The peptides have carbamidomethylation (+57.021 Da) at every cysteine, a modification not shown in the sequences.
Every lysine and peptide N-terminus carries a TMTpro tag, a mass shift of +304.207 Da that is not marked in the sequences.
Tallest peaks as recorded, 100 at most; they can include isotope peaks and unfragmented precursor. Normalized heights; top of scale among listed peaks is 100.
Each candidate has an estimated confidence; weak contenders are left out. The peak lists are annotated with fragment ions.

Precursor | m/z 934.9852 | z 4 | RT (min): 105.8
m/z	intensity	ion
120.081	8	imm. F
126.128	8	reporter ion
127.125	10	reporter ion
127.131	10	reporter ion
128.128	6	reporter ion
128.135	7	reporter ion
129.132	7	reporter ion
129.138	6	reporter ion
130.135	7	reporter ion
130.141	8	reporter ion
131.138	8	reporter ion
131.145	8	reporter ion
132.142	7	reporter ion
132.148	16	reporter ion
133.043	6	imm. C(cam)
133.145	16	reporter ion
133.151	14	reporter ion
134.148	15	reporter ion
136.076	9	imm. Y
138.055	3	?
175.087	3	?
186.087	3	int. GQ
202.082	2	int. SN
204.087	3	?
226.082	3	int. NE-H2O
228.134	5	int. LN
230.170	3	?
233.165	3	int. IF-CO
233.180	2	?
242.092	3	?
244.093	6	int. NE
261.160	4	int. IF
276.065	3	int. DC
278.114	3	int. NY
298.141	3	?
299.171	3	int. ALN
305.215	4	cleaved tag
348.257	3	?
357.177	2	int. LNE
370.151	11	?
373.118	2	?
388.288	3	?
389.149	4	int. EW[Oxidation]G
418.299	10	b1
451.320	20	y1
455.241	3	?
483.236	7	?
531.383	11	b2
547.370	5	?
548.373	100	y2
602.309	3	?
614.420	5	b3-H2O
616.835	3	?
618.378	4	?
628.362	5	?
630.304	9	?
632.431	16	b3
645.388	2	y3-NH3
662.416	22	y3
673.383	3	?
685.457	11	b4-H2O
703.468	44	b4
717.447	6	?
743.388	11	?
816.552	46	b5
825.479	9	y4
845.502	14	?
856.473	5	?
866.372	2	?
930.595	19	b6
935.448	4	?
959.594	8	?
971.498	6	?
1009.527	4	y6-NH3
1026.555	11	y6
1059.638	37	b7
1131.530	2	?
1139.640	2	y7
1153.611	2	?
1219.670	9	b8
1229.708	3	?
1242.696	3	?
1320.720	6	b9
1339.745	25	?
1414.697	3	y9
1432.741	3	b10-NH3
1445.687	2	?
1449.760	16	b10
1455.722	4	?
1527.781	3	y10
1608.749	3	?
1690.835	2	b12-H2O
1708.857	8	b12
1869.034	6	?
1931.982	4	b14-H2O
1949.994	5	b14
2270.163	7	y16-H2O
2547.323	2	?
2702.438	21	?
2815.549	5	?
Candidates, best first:
1) LLTALNECTEW[Oxidation]GQIFILDCLSNYNPK (moderate, 75%)
2) none of these (very low, 25%)

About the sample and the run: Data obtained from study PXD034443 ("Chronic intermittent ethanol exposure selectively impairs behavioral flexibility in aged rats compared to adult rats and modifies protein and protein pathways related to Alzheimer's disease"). Material from Rattus norvegicus was analysed. The sample: material: hippocampus; time: young adult (8 weeks old at start); tmt mix: ethanol gavage and water gavage rats; fraction: 14. The digestion used trypsin. The instrument was Q Exactive HF.